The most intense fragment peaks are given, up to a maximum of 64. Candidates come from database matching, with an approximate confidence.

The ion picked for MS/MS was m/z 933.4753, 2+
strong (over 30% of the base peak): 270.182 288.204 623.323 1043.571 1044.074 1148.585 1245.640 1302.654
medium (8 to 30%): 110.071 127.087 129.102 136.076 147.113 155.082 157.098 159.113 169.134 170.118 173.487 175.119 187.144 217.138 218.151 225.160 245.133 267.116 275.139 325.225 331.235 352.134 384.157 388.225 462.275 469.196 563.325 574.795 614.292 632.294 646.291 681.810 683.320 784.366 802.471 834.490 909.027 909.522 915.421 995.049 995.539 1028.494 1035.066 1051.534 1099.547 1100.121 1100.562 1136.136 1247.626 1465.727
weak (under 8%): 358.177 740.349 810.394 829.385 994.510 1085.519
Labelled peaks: {"y1+": 147.113, "y2+": 218.151, "y3+": 331.235, "y4+": 462.275, "y5+": 563.325, "y8+": 994.510, "y9+": 1051.534, "y10+": 1148.585, "y10++": 574.795, "y11+": 1245.640, "y11++": 623.323, "y12+": 1302.654, "y13+": 1465.727, "b2+": 157.098, "b3+": 270.182, "a2+": 129.102, "internal GP-CO": 127.087, "internal GP": 155.082, "internal LM-CO": 217.138, "internal LM": 245.133, "internal MYG": 352.134, "internal PPGC(cam)GK(hib)": 683.320, "imm(Y)": 136.076}
Interpretation: GVLMYGPPGC(cam)GK(hib)TMLAK
Estimated probability: 0.90
Chemical formula: C82H136N20O23S3; Monoisotopic mass: 1864.9249 Da; Share of listed intensity explained: 47%; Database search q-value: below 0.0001; Source protein: 26S proteasome regulatory subunit 6B (Psmc4, P54775); Protein positions: 201-217; Taxon: Mus musculus; Neutral mass: 1864.936 Da; Order not fixed by the main ion series: G1-V2, C10-K12

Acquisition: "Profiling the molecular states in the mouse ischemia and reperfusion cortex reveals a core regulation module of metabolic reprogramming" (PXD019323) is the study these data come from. Sample organism: Mus musculus. The study examines how lactate accumulating during the ischemia stage of ischemic stroke affects brain injury through protein lysine lactylation. Label-free proteome and lactylproteome profiling compared mouse ischemic cortex from sham mice, mice after 6 h ischemia, and mice after 1.5 h ischemia plus 24 h reperfusion, with three replicates per group. The protease here was trypsin. Fragmentation: HCD; instrument: Q Exactive Plus.